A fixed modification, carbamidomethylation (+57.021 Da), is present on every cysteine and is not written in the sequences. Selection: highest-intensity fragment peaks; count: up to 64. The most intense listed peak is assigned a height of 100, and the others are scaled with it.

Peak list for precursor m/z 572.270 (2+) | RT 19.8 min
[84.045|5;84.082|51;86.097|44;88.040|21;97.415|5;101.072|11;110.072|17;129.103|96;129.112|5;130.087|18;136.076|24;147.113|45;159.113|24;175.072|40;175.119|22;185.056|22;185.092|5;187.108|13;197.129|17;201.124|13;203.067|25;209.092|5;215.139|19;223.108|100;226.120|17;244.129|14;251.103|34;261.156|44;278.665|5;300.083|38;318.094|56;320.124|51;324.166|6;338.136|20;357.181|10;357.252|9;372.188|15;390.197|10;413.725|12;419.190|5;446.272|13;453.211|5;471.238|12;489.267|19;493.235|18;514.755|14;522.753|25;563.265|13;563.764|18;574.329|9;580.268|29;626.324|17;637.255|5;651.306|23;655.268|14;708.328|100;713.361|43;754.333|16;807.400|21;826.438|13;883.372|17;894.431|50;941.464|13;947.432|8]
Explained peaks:
y1+ +K 147.113
y2+ +N 261.156
y3+ +Q[+0.9840] 390.197
y4+ +V 489.267
y5+ +H 626.324
y6+ +S 713.361
y6++ 357.181
y7+ +L 826.438
y7++ 413.725
y8+ +D 941.464
y8++ 471.238
y9++ +S 514.755
b2+ +DS 203.067
b3+ +D 318.094
b6+ +LSH 655.268
b7+ +V 754.333
b8+ +Q[+0.9840] 883.372
y1-H2O+ 129.103
y1-NH3+ 130.087
y2-NH3+ 244.129
y3-H2O+ 372.188
b2-H2O+ 185.056
b3-H2O+ 300.083
b6-H2O+ 637.255
a1+ 88.040
a2+ 175.072
parent-H2O++ 563.265
internal LS 201.124
internal SHV 324.166
internal DLSH 453.211
imm(K-NH3) 84.082
imm(L/I) 86.097
imm(H) 110.072
parent-H2O++ M+1 563.764
ID: DSDLSHVQ[+0.9840]NK
Assignment confidence: 98%
Runners-up: none in contention
Modified residues: deamidation on Q8
Formula: C46H74N14O20
Monoisotopic mass: 1142.5204 Da
Source protein: Heterogeneous nuclear ribonucleoprotein Q (SYNCRIP, O60506)
Species: Homo sapiens

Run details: Sample species: Homo sapiens. Conditions of this sample: material: erythroid cells differentiated from umbilical cord blood; fraction: SCX fraction 2; method: label-free, Q Exactive. The protease here was trypsin. The fragmentation method was HCD.